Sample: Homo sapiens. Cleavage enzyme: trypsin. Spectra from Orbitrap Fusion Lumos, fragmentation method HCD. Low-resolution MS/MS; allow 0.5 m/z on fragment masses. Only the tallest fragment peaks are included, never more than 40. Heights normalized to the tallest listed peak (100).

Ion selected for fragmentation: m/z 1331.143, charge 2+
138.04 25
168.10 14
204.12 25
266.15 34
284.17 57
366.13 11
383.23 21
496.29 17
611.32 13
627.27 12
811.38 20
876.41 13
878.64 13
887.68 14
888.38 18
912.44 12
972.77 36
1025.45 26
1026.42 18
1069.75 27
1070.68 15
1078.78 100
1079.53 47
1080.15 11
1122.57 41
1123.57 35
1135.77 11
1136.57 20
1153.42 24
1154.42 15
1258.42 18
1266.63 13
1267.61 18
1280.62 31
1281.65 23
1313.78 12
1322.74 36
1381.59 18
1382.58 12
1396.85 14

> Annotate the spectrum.
y2 (284.17) | y3 (383.23) | y4 (496.29) | y5 (611.32) | y7 (811.38) | y8 (912.44) | y10 (1122.57) | y12 (1280.62) | y16++ (887.68) | y18++ (972.77) | y20++ (1078.78) | b8 (888.38) | b10 (1153.42) | b11 (1266.63) | b12 (1381.59) | y2-H2O (266.15) | y3-NH3 (366.13) | y16-H2O++ (878.64) | y20-H2O++ (1069.75) | b9 or y9 (1025.45) | y10 isotope (1123.57) | b10 isotope (1154.42) | y12 isotope (1281.65) | b12 isotope (1382.58)

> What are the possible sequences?
FQDDPDGLHQLDGTPLTAEDIVHK 0.99